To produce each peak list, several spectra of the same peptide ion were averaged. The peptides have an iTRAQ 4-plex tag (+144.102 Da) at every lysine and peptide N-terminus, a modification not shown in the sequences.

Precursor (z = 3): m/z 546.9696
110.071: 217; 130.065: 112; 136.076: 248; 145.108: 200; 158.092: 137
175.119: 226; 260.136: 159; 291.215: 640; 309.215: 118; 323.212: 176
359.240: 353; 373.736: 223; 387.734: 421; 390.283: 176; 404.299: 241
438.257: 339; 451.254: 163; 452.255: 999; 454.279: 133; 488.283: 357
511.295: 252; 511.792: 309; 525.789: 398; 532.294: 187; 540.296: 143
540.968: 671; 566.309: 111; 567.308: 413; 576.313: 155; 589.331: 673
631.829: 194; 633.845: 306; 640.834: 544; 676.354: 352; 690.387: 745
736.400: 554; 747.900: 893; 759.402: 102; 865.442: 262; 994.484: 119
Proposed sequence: DLKEEFTEALR [very high]
Elemental formula: C67[13C]6H119N17[15N]2O23; Residues the ladder does not order: none
Annotated peaks: b5²⁺ 452.255, y10²⁺ 690.387, y5 589.331, parent-H2O³⁺ 540.968, y6 736.400, b8²⁺ 640.834, b4²⁺ 387.734, b7-H2O²⁺ 567.308, b6²⁺ 525.789, y4 488.283, y3 359.240, b9²⁺ 676.354, y9²⁺ 633.845, y7 865.442, y1 175.119, cleaved tag 145.108, b8-H2O²⁺ 631.829, b3²⁺ 323.212, b1 260.136, b7²⁺ 576.313, y1-NH3 158.092, y8 994.484

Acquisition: Source organism: Plasmodium falciparum. Fragmentation mode: HCD.